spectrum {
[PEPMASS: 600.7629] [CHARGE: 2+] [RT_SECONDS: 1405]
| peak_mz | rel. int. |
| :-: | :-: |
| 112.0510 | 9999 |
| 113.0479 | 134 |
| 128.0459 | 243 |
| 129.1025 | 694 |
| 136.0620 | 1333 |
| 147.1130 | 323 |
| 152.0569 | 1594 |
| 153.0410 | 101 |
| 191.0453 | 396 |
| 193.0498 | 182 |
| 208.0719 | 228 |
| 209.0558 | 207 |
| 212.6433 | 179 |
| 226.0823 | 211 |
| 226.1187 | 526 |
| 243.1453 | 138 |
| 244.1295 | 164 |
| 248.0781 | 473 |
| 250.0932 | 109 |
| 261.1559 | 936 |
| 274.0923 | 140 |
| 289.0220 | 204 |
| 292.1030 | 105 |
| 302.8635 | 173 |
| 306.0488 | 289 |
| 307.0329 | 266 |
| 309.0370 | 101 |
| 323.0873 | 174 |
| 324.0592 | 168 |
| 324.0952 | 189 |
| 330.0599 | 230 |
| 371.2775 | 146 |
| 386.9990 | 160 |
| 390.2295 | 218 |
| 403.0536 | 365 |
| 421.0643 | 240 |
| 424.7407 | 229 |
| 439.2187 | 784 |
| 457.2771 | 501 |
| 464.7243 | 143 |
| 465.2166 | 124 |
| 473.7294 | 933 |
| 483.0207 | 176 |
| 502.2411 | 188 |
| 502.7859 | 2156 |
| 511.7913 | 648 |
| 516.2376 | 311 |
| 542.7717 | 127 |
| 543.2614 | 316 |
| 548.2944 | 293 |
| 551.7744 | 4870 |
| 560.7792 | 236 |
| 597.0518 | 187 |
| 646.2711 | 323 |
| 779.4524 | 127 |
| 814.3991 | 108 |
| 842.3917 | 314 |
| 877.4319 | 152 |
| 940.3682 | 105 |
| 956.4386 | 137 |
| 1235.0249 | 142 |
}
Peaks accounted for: 129.10 -> a2; 147.11 -> y1; 226.12 -> b3-H3PO4; 243.15 -> y2-H2O; 244.13 -> y2-NH3; 261.16 -> y2; 324.10 -> b3; 390.23 -> y7-H3PO4²⁺; 439.22 -> y7²⁺; 457.28 -> y4; 473.73 -> y8-H3PO4²⁺; 502.24 -> y9-H3PO4²⁺; 551.77 -> precursor-H3PO4²⁺; 646.27 -> b6-H3PO4; 779.45 -> y7-H3PO4; 842.39 -> b8-H3PO4; 877.43 -> y7; 940.37 -> b8; 956.44 -> b9-H3PO4
Candidate: VGS[Phospho]PRS[Phospho]PVNK
Confidence: 0.99
Modified residues: phosphorylation on S3 and phosphorylation on S6
Molecular formula: C44H79N15O20P2
Calculated monoisotopic mass: 1199.5101 Da
Share of listed intensity explained: 33%
Backbone bonds with an ion: 4 of 9
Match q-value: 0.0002
Measured neutral mass: 1199.511 Da
Stretches of unproven order: V1-S3, P4-S6, P7-V8

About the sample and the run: Source organism: Homo sapiens. Experimental condition: material: brain tissue, entorhinal cortex; clinical group: Alzheimer's disease (Braak stage III-IV); extract: Fe(III)-IMAC phosphopeptide enrichment. Digestion: trypsin. Precursors were fragmented using HCD; instrument: Q Exactive HF.